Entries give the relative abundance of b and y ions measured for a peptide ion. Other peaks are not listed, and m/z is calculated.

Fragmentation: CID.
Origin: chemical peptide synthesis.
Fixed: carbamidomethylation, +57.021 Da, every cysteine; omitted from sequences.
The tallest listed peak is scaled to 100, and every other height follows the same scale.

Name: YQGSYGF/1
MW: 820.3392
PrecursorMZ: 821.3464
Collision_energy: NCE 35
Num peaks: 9
292.129 35 b2
349.151 18 b3
386.171 26 y3
436.183 49 b4
473.203 7 y4
530.225 83 y5
599.246 100 b5
656.267 45 b6
658.283 10 y6

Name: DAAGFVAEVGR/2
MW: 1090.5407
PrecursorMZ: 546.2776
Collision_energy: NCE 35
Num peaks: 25
175.119 7 y1
187.071 9 b2
232.140 18 y2
258.108 11 b3
266.148 2 y5 2+
315.130 9 b4
315.682 3 y6 2+
331.209 19 y3
389.216 3 y7 2+
417.727 7 y8 2+
453.246 26 y9 2+
460.251 37 y4
462.198 58 b5
488.764 24 y10 2+
531.289 74 y5
561.267 50 b6
630.357 100 y6
632.304 30 b7
761.346 16 b8
777.425 22 y7
834.447 42 y8
860.415 27 b9
905.484 15 y9
917.436 9 b10
976.521 2 y10

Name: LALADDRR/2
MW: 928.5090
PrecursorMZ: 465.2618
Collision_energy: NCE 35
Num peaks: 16
175.119 25 y1
185.128 17 b2
281.141 2 y4 2+
298.213 12 b3
316.659 4 y5 2+
331.220 100 y2
369.250 6 b4
373.201 22 y6 2+
408.720 14 y7 2+
446.247 20 y3
484.277 12 b5
561.274 4 y4
599.304 46 b6
632.311 4 y5
745.395 2 y6
755.405 8 b7

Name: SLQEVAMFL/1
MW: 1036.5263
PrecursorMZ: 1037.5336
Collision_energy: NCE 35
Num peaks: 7
458.225 1 b4
557.293 5 b5
580.316 1 y5
628.330 15 b6
759.371 38 b7
837.417 1 y7
906.439 100 b8

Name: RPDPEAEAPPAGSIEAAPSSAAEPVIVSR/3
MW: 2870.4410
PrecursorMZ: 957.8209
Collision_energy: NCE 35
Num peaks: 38
361.219 2 y3
606.833 17 y12 2+
638.302 2 b13 2+
642.351 3 y13 2+
670.425 15 y6
694.844 1 b14 2+
759.365 6 b15 2+
795.363 21 b7
798.933 1 y16 2+
799.467 10 y7
830.402 100 b17 2+
842.449 1 y17 2+
866.400 9 b8
870.504 14 y8
878.929 1 b18 2+
906.479 1 y19 2+
922.445 5 b19 2+
941.541 6 y9
1001.479 13 b21 2+
1003.531 8 y21 2+
1028.573 6 y10
1036.998 12 b22 2+
1039.050 1 y22 2+
1060.506 3 b10
1101.519 19 b23 2+
1115.605 2 y11
1131.543 1 b11
1199.580 2 b25 2+
1212.658 61 y12
1252.137 1 y26 2+
1256.122 8 b26 2+
1283.695 5 y13
1305.656 7 b27 2+
1354.733 2 y14
1388.680 1 b14
1483.775 2 y15
1588.760 2 b16
1659.797 8 b17